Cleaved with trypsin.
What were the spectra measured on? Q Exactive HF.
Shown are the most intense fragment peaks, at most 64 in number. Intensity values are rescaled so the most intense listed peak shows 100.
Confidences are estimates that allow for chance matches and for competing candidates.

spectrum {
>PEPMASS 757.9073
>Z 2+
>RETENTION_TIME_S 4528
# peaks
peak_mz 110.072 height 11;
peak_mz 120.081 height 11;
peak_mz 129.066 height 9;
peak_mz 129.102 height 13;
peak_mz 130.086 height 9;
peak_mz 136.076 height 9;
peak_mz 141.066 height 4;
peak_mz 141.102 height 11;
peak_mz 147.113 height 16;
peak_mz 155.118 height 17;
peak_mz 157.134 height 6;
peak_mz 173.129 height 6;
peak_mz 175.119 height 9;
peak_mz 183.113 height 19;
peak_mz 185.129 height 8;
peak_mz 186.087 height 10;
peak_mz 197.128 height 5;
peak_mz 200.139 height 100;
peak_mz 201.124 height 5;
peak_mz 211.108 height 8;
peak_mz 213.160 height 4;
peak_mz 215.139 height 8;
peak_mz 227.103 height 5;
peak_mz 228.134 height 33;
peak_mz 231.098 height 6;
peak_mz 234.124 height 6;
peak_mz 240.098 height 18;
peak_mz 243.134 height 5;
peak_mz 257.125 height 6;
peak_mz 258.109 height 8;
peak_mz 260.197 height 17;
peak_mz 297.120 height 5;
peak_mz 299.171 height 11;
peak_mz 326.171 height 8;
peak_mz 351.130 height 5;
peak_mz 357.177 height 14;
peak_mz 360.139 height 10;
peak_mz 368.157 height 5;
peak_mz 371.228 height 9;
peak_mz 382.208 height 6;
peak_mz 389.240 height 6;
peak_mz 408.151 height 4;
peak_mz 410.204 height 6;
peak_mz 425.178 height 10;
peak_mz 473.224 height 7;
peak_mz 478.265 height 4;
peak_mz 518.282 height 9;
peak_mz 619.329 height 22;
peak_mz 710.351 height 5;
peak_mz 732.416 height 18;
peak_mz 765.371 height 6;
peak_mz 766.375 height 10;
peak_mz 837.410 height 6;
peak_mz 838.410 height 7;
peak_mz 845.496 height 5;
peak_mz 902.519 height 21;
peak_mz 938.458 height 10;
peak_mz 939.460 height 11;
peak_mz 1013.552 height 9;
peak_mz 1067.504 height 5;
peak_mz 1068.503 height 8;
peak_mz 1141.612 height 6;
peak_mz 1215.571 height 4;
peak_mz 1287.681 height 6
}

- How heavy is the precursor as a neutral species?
  The value is 1513.800 Da, the product of (m/z − 1.00728) and 2.

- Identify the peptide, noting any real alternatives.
    NIEQQGLLTEELK - firm, 99%

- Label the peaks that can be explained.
  y1-H2O = 129.102 | y1-NH3 = 130.086 | y1 = 147.113 | QG internal = 186.087 | LT-H2O internal = 197.128 | a2 = 200.139 | b2-NH3 = 211.108 | LT internal = 215.139 | b2 = 228.134 | TE internal = 231.098 | EQ-H2O internal = 240.098 | IE internal = 243.134 | QQ internal = 257.125 | EQ internal = 258.109 | y2 = 260.197 | QGL internal = 299.171 | b3 = 357.177 | TEE internal = 360.139 | y3-H2O = 371.228 | y3 = 389.240 | LTEE internal = 473.224 | y4 = 518.282 | y5 = 619.329 | y6 = 732.416 | b7-NH3 = 766.375 | y7 = 845.496 | y8 = 902.519 | y9-NH3 = 1013.552 | y10-NH3 = 1141.612 | y11 = 1287.681

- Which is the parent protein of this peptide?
  RNA-binding transcriptional accessory protein (AS572_13410, A0AAP7YS78), residues 75 to 87; the same sequence is also encoded elsewhere (other genes: 15).

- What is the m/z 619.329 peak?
  That peak, m/z 619.329, is y5: the last 5 residues (TEELK), charge 1+.

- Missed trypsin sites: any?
  There are none.